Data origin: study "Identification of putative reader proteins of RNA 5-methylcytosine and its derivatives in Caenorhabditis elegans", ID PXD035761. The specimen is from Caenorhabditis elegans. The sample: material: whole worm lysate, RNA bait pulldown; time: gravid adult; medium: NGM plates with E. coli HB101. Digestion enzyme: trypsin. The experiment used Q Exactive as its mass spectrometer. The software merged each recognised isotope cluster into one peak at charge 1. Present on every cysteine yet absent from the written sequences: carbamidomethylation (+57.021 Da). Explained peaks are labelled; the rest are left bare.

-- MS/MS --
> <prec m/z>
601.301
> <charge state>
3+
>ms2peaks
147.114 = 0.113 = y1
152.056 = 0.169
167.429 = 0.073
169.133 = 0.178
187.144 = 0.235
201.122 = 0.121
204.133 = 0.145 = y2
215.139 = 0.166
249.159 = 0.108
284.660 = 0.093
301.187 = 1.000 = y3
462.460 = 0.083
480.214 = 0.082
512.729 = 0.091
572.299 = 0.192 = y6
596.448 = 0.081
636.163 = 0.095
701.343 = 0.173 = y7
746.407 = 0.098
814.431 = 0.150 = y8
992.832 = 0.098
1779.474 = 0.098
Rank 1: IMIDGETEVLEGDVPGK
Reliability: 90%
Chemical formula: C77H128N18O29S; Calculated monoisotopic mass: 1800.8815 Da; Backbone bonds with an ion: 6 of 16; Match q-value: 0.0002